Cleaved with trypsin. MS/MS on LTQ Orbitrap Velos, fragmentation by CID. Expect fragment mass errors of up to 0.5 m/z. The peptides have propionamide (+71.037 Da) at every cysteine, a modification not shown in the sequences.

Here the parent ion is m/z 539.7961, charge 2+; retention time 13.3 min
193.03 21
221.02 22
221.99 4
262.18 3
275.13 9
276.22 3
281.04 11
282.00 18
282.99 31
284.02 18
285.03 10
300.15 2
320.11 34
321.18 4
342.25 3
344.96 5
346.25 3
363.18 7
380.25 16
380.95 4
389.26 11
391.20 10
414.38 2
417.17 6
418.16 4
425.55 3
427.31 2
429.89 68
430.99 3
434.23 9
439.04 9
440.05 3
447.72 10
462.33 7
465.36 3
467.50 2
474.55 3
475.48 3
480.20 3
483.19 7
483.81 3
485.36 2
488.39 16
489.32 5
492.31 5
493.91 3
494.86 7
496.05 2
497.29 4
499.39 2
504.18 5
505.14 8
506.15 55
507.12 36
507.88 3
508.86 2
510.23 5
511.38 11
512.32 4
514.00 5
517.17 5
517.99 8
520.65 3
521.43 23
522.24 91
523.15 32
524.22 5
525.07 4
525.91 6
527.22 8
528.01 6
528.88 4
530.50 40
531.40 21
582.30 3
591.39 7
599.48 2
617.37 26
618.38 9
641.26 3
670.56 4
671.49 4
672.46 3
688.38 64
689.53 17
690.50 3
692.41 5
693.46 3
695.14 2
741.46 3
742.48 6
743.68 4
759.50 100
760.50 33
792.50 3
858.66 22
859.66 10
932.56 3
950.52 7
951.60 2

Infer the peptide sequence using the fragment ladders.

For the precursor at m/z 539.7961 in charge state 2+, the neutral mass is 1077.578 Da.

y series, reading in from the C-terminus, initial value water plus a proton (19.018):
y2 275.13: +256.11 = maybe K/Q + K/Q
y3 389.26: +114.13 = N
y4 488.39: +99.13 = V
y5 617.37: +128.98 = E
y6 688.38: +71.01 = A
y7 759.50: +71.12 = A
y8 858.66: +99.16 = V
How far from the last y ion to MH+? 219.92 = possibly G + Y

b series, read from the N-terminus, starting from a proton (1.007):
b2 221.02: +220.01 = possibly G + Y
b3 320.11: +99.09 = V
b4 391.20: +71.09 = A
b5 462.33: +71.13 = A
b6 591.39: +129.06 = E
b? 932.56: +341.17 = an unresolved gap
(MH+ - H2O) less the final b ion: 128.01 = K/Q

The complement of y 275.13 lies 128.10 from b 932.56: K/Q

So far the sequence reads [gap 220.01]VAAEVN(K/Q)(K/Q), with masses in place of the unread parts.

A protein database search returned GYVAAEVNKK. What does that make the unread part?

- GY: calculated 220.085, observed 220.01
Total: 1077.582 Da calculated, 1077.578 Da from the precursor.

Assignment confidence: near certain
Interpreted peaks:
193.03 → a2
221.02 → b2
275.13 → y2
320.11 → b3
363.18 → a4
380.25 → y7(2+)
389.26 → y3
391.20 → b4
429.89 → y8(2+)
434.23 → a5
462.33 → b5
488.39 → y4
489.32 → y4 M+1
511.38 → y9(2+)
530.50 → prec-H2O(2+)
591.39 → b6
617.37 → y5
618.38 → y5 M+1
688.38 → y6
689.53 → y6 M+1
741.46 → y7-H2O
759.50 → y7
760.50 → y7 M+1
858.66 → y8
859.66 → y8 M+1
932.56 → b9